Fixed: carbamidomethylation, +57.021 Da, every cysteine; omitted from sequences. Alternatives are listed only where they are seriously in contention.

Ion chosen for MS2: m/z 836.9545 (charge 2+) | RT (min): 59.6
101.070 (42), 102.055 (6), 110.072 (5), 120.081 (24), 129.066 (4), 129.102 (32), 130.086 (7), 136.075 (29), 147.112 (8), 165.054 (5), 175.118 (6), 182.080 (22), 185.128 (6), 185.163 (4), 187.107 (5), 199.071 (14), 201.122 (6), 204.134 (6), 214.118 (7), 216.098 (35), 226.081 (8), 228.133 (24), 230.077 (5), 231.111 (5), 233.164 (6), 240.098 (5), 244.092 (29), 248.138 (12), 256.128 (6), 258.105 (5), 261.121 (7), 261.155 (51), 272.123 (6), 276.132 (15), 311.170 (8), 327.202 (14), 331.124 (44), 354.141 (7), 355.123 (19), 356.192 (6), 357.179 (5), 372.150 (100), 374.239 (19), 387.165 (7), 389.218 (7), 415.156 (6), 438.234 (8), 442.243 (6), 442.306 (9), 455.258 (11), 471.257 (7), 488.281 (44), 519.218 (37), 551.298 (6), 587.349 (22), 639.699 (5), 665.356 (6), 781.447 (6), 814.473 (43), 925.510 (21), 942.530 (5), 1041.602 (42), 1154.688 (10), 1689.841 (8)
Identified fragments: b3 (372.150) | y3 (261.155) | y5 (488.281) | y9 (814.473) | Q immonium (101.070) | y11 (1041.602) | b4 (519.218) | a2 (216.098) | y1-H2O (129.102) | b2 (244.092) | int VQ (228.133) | F immonium (120.081) | y6 (587.349) | y10-NH3 (925.510) | b3-NH3 (355.123) | y4 (374.239) | int QF (276.132) | int IVN (327.202) | int QF-CO (248.138) | y12 (1154.688) | b2-H2O (226.081) | y1 (147.112) | y1-NH3 (130.086) | int VN (214.118) | b3-H2O (354.141) | y5-NH3 (471.257) | int QFI (389.218) | E immonium (102.055) | int QGGI (356.192) | y2 (204.134) | y10 (942.530) | y2-NH3 (187.107)
Possible identities:
  NEQFIVQGGIVNIGGK, 99%
Molecular formula: C74H121N21O23 | Monoisotopic mass: 1671.8944 Da | Error: +0.0 ppm | Intensity explained: 72% | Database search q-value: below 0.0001 | Residues whose order the peaks leave open: N1-E2, G8-I10

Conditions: Recorded for this sample: material: cell pellet. The protein sample was treated with trypsin for digestion. The instrument used was Q Exactive.